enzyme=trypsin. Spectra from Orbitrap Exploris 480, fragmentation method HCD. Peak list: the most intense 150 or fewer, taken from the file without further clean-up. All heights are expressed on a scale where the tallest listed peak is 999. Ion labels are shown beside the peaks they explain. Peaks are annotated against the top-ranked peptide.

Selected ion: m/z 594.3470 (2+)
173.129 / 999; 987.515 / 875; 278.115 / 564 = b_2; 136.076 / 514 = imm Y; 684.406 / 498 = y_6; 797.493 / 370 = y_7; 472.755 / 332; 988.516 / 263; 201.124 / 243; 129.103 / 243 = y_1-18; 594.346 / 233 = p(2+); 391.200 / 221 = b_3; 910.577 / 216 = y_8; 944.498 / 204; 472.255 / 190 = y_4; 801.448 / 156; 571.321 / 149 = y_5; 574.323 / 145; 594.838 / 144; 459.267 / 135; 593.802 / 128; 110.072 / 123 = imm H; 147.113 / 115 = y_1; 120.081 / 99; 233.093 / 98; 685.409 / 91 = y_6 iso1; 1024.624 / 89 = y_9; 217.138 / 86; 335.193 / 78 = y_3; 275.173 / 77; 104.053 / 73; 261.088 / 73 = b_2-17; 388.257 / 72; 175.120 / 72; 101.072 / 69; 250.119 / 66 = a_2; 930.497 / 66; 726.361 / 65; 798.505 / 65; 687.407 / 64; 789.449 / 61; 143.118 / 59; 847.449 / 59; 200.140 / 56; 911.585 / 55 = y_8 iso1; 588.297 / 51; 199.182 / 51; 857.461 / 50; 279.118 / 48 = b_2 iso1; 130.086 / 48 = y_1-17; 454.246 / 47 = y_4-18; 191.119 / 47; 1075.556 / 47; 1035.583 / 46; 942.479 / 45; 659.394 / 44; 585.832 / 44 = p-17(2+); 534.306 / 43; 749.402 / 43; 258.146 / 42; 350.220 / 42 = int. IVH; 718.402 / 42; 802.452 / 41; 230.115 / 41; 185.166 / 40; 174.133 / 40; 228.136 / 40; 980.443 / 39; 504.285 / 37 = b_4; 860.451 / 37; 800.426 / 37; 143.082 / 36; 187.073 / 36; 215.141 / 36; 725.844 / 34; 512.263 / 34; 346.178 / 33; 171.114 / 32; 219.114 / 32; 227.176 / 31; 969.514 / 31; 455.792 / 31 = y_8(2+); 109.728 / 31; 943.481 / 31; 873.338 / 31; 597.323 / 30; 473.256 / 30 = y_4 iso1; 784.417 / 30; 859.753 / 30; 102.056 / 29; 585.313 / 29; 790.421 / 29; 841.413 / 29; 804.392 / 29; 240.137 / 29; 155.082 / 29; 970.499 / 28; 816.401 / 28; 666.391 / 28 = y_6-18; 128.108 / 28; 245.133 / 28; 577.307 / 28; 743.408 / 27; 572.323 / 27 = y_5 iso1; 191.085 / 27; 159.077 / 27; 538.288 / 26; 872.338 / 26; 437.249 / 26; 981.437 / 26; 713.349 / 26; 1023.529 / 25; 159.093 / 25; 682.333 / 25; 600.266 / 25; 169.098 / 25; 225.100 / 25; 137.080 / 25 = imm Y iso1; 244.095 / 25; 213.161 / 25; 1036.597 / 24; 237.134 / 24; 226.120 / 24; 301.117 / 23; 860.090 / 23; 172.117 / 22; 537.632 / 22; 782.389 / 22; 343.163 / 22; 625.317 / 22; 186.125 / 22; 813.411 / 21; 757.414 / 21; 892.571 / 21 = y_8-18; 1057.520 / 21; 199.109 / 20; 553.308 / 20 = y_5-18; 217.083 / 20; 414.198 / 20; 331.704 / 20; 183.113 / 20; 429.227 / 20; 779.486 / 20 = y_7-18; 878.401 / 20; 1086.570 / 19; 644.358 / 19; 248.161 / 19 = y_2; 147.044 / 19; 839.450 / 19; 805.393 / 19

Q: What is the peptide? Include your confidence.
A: YNLIIVHSTK, probability 99%
Probably co-isolated: TVGENLDALGAK (2+), giving b_2 201.124, b_3 258.146, y_3 275.173, y_4 388.257, y_6 574.323, y_7 687.407, y_8 801.448, y_9 930.497, y_10 987.515